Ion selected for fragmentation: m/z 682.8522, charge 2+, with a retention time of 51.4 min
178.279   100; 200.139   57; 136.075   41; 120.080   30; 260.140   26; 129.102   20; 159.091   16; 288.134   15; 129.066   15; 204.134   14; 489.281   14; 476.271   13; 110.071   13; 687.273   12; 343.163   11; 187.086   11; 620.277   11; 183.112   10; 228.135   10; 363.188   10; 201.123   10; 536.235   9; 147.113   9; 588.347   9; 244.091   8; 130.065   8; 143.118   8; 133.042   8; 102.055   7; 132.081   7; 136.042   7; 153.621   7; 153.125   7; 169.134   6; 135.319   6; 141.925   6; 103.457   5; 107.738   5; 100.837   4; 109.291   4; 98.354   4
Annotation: 120.080 = imm. F; 129.102 = y1-H2O; 147.113 = y1; 159.091 = imm. W; 204.134 = y2; 260.140 = a2; 288.134 = b2; 343.163 = internal DQV; 489.281 = y4; 588.347 = y5
Candidate peptides:
1) TWDQVFVWVGK (probable, 85%)
Modifications: none
Error: -1.9 ppm
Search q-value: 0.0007
Termini: one end was not made by the enzyme
Order not shown by the fragments: T1-W2, D3-F6, W8-V9

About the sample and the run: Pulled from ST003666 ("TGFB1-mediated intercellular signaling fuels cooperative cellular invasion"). The sample under study is from Homo sapiens. Conditions of this sample: material: conditioned medium; strain: follower subpopulation. The protease here was trypsin. Fragmentation was carried out by HCD, with Thermo Orbitrap Fusion Lumos Tribrid as the instrument.